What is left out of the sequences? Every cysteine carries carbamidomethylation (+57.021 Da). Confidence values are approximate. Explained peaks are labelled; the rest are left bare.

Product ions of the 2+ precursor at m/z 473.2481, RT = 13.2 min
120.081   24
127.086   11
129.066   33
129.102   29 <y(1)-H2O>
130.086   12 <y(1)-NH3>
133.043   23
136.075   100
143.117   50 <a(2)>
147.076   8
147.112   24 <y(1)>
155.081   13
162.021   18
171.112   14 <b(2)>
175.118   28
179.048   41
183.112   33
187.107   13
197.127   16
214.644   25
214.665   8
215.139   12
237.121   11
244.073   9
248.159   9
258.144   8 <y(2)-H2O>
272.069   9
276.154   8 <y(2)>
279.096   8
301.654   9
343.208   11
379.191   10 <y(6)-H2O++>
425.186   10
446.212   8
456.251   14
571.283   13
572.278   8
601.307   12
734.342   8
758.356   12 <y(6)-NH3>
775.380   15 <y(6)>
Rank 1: AVQEELEK [tentative, 55%]; other [tentative, 45%]
Neutral mass: 944.482 Da

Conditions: Derived from Mus musculus. Conditions of this sample: material: prostate tissue small extracellular vesicles; extract: ultracentrifugation with iodixanol density cushion. Cleaved with trypsin. The spectra come from Q Exactive HF, and fragmentation was by HCD.